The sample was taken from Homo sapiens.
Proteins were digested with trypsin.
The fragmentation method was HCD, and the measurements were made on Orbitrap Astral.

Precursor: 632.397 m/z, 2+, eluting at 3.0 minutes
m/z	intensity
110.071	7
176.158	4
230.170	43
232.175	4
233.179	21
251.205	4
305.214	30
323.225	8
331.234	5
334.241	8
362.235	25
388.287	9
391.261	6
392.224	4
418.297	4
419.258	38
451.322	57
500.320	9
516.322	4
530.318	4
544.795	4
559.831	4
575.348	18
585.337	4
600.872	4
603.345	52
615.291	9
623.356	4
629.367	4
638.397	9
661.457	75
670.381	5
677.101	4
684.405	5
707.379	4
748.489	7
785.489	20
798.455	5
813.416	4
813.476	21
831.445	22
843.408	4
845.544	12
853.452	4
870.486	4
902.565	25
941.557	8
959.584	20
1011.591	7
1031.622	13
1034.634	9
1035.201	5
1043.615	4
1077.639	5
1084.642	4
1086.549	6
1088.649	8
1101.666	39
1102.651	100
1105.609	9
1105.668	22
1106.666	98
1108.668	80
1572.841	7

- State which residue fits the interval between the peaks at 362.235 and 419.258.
  Here the gap is 57.023, a match for glycine (G) with its residue mass of 57.021.

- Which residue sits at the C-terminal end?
  K (lysine).

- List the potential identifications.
  #1 (+304.21)-GGPSPLK(+304.21) 98%

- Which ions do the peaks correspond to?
  661.457 [y(3)+]; 451.322 [y(1)+]; 603.345 [b(4)+]; 419.258 [b(2)+]; 305.214 [tag ion]; 902.565 [y(6)+]; 362.235 [b(1)+]; 813.476 [b(6)+]; 785.489 [a(6)+]; 575.348 [a(4)+]; 845.544 [y(5)+]; 334.241 [a(1)+]; 748.489 [y(4)+]; 391.261 [a(2)+]; 585.337 [b(4)-H2O+]

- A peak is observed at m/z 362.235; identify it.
  It is b(1)+ at m/z 362.235: the first residue (G), charge 1+.